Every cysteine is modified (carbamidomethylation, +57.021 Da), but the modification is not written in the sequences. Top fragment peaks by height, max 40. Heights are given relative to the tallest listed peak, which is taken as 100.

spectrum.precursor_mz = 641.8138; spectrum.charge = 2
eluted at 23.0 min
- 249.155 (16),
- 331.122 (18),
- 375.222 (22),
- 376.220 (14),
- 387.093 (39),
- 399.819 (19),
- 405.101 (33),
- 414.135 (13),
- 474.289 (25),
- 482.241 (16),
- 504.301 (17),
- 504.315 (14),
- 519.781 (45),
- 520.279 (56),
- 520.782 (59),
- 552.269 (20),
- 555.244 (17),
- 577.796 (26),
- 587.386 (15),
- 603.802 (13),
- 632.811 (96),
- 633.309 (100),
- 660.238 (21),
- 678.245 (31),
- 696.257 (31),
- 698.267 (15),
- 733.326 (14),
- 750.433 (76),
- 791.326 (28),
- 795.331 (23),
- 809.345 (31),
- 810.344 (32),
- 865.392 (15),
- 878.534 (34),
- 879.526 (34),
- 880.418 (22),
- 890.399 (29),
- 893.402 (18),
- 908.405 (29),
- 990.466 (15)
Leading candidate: EDCKYIVVEK
Est. probability: 99%
Modified residues: only the fixed ones | Cleavages seen: 6 of 9 | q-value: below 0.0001 | Precursor neutral mass: 1281.613 Da
Peak labels: {"y3": 375.22, "internal-YIV": 376.22, "b3-18": 387.09, "b3": 405.10, "y4": 474.29, "internal-KYIV": 504.32, "y8^2": 519.78, "y8^2 iso1": 520.28, "y8^2 iso2": 520.78, "y5": 587.39, "prec-18^2": 632.81, "prec-17^2": 633.31, "b5-18": 678.25, "b5": 696.26, "y6": 750.43, "b6-18": 791.33, "b6": 809.35, "b6 iso1": 810.34, "y7": 878.53, "a7": 880.42, "b7-18": 890.40, "b7": 908.41, "b8-17": 990.47}

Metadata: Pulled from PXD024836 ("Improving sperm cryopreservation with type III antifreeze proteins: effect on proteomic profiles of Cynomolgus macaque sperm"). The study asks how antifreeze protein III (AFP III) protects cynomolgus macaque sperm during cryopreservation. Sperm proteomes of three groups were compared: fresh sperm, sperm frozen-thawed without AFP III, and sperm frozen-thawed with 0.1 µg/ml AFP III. The sample: organism: Macaca fascicularis; material: sperm. The sample was digested using trypsin. The mass spectrometer used for acquisition was timsTOF Pro.